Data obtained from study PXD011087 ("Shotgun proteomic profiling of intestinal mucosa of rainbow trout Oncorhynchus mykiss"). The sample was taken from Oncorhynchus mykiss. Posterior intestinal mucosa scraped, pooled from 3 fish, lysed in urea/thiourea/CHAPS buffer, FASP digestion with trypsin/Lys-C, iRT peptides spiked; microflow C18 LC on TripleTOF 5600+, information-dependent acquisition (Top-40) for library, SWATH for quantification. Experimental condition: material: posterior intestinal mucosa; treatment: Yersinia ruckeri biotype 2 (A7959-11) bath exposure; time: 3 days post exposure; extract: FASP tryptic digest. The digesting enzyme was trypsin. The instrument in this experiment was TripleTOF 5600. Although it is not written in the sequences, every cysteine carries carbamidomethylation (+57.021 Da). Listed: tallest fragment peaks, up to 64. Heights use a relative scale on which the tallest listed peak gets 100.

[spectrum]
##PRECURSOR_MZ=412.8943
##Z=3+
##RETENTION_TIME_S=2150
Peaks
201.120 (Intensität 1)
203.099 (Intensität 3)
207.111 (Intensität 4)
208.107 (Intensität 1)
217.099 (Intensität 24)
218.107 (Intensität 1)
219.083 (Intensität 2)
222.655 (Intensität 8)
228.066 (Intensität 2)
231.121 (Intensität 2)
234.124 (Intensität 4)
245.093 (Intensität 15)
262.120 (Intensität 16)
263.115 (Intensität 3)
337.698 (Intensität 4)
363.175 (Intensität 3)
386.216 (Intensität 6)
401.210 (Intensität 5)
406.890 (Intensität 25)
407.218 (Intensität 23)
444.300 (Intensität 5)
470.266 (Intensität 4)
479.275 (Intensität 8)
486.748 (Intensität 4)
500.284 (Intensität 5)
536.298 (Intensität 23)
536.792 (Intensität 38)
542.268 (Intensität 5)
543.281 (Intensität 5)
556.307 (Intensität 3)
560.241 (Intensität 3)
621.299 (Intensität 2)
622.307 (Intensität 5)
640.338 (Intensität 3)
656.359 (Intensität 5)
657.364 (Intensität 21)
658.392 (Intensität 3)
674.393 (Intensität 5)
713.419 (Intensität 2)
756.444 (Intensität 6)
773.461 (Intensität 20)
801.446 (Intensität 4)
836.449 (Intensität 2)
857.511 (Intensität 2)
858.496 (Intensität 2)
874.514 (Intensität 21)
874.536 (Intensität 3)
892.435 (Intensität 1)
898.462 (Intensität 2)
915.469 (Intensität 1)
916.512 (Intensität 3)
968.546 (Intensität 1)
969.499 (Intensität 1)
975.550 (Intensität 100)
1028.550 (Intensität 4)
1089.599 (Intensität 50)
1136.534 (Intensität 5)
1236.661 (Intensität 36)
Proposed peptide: FNTTVTELRR (secure, 99%)
Mods: none; Calculated monoisotopic mass: 1235.6622 Da; Error: -0.9 ppm; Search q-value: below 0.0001; Observed mass: 1235.661 Da
Peak labels:
- 222.66: y3^2
- 234.12: a2
- 245.09: b2-NH3
- 262.12: b2
- 337.70: y5^2
- 406.89: precursor-H2O^3
- 407.22: precursor-NH3^3
- 444.30: y3
- 479.28: y8-H2O^2
- 500.28: internal TELR
- 536.30: y9-H2O^2
- 536.79: y9-NH3^2
- 657.36: y5-NH3
- 674.39: y5
- 756.44: y6-NH3
- 773.46: y6
- 874.51: y7
- 975.55: y8
- 1089.60: y9
- 1236.66: precursor